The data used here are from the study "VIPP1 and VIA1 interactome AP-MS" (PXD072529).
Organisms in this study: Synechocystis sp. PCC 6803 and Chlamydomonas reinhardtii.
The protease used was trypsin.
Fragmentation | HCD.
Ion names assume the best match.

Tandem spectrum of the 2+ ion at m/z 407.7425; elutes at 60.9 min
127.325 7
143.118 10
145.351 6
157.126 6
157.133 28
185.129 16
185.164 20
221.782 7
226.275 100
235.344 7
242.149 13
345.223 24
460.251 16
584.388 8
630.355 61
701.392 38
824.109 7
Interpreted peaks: 345.223 is y3 +LGR, 460.251 is y4 +D, 630.355 is y6 +GI, 701.392 is y7 +A, 185.129 is b2 +LA, 242.149 is b3 +G, 157.133 is a2
Matches:
#1 LAGIDLGR - secure, 99%
Molecular formula: C35H63N11O11
Error: -0.5 ppm
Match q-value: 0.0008
From protein: glutamate synthase (NADH) (CHLRE_13g592200v5, A0A2K3D151)
Position in protein: 1322-1329
Observed mass: 813.470 Da